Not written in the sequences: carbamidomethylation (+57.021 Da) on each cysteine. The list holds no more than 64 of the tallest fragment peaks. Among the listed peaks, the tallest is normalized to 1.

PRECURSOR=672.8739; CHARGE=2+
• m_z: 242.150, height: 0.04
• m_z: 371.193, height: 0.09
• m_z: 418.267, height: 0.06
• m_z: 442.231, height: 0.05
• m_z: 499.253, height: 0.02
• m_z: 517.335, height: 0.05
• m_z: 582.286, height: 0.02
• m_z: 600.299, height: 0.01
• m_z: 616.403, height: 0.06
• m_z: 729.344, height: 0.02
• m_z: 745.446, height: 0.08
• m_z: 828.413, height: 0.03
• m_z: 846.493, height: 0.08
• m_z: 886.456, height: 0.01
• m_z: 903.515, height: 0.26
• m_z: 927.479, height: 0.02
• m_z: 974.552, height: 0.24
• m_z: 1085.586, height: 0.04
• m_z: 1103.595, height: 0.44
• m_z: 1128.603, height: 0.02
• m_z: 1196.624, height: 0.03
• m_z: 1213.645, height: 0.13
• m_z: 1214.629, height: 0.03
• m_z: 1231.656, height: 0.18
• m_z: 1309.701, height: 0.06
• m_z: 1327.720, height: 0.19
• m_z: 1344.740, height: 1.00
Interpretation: IQEAGTEVVK[Lactyl]AK (probable)
Modified residues: lactylation on K10
Molecular formula: C58H101N15O21
Theoretical neutral mass: 1343.7296 Da
Error: +2.7 ppm
Share of listed intensity explained: 91%
Bonds covered: 9 of 11
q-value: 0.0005
From protein: Malate dehydrogenase, mitochondrial (Mdh2, P08249)
Residues: 230-241
Organism: Mus musculus
Stretches of unproven order: K10-K12
Assignments: 242.150 = b2, 371.193 = b3, 418.267 = y3, 442.231 = b4, 499.253 = b5, 517.335 = y4, 582.286 = b6-H2O, 600.299 = b6, 616.403 = y5, 729.344 = b7, 745.446 = y6, 828.413 = b8, 846.493 = y7, 903.515 = y8, 927.479 = b9, 974.552 = y9, 1085.586 = y10-H2O, 1103.595 = y10, 1213.645 = y11-H2O, 1214.629 = y11-NH3, 1231.656 = y11, 1344.740 = precursor

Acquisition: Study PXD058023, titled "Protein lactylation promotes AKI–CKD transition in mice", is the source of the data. organism=Mus musculus. The peptides result from digestion with trypsin. Mass spectrometer used: timsTOF Pro. Multiply charged fragments may be listed at their singly charged m/z, since the data were charge-deconvoluted.